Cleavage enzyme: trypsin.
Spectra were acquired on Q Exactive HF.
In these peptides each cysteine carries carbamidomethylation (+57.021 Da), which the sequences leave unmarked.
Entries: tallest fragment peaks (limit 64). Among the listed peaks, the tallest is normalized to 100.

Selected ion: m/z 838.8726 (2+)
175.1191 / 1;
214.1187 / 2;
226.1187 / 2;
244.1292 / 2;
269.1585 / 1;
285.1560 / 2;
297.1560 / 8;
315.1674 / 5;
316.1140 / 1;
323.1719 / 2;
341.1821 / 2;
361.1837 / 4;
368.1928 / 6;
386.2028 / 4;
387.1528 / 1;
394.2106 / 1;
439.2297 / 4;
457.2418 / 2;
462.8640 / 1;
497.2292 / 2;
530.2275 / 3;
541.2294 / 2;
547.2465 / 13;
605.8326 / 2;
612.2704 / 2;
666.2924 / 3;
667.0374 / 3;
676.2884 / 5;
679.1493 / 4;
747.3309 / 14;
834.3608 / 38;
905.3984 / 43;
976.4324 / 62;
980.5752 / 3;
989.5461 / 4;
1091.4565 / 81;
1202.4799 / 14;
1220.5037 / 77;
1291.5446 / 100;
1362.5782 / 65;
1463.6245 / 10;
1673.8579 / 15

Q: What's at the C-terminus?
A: Arginine (R)

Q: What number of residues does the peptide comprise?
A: 18 amino acid residues.

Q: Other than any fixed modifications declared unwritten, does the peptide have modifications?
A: No, there is none to report.

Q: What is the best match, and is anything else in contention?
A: AAATAAEDAASAEGEGER
Match confidence: 99%

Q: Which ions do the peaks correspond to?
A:
175.1191 y1+
361.1837 y3+
547.2465 y5+
676.2884 y6+
747.3309 y7+
834.3608 y8+
905.3984 y9+
976.4324 y10+
1091.4565 y11+
1220.5037 y12+
1291.5446 y13+
1362.5782 y14+
1463.6245 y15+
214.1187 b3+
315.1674 b4+
386.2028 b5+
457.2418 b6+
530.2275 y5-NH3+
1202.4799 y12-H2O+
297.1560 b4-H2O+
368.1928 b5-H2O+
439.2297 b6-H2O+
226.1187 int(AAT-H2O)
244.1292 int(AAT)
316.1140 int(AED)
387.1528 int(AAED)

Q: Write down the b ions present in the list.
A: b3, b4, b5 and b6.